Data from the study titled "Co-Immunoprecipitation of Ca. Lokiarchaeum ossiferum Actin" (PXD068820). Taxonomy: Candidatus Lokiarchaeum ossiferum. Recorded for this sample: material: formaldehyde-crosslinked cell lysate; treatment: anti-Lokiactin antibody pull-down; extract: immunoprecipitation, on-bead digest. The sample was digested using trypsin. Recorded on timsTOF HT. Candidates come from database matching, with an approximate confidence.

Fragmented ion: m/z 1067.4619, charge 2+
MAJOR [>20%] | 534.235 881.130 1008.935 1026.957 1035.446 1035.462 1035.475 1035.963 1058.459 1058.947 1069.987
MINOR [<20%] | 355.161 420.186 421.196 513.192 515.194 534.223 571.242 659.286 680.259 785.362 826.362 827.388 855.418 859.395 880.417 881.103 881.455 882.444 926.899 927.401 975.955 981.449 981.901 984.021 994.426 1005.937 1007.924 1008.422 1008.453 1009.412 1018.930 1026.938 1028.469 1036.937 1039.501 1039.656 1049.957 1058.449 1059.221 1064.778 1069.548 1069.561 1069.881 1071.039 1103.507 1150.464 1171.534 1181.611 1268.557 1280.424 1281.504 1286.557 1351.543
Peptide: GDVFTC(+57.02)SVM(+15.99)HEALHNHYT
Confidence: moderate
Ions assigned:
* 420.186 = y3
* 534.235 = y4
* 680.259 = b6
* 855.418 = y7
* 981.449 = y16²⁺
* 1007.924 = b17²⁺
* 1008.422 = b17²⁺ M+1
* 1035.462 = parent-CH4SO²⁺
* 1035.963 = parent-CH4SO²⁺ M+1
* 1058.459 = parent-H2O²⁺
* 1058.947 = parent-NH3²⁺
* 1103.507 = y9-H2O
* 1150.464 = b10
* 1268.557 = y10
* 1286.557 = b12-CH4SO